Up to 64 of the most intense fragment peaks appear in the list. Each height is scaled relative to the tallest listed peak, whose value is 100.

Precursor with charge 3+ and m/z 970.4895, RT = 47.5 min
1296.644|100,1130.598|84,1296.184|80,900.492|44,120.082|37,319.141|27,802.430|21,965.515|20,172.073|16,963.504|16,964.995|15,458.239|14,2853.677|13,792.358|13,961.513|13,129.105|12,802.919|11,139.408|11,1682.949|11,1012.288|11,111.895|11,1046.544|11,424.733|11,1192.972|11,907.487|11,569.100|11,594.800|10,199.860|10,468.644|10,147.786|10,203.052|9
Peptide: NGFPSFPAYEPVPAPPEGYFRLMIGR - fairly confident
Modifications: none; Monoisotopic mass: 2908.4371 Da; Precursor error: +3.3 ppm; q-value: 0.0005; Protein match: Thiosulfate reductase / polysulfide reductase chain A (SAMN02745219_00144, A0A1M6AHT1); Location: 552-577; Observed mass: 2908.447 Da; Residues the ladder does not order: N1-G2, P4-F6, P7-A8, P11-V12, P13-R26
Annotation: 120.082 -> imm. F, 172.073 -> b2+, 319.141 -> b3+, 802.430 -> y14++, 900.492 -> y16++, 964.995 -> y17++, 1046.544 -> y18++, 1130.598 -> y20++, 1296.184 -> y23++

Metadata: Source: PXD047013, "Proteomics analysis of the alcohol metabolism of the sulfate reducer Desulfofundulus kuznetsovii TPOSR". Sample source (organism): Desulfofundulus sp. TPOSR. The digest was prepared with trypsin. Peptides were fragmented with HCD and the spectra were recorded on Orbitrap Exploris 480.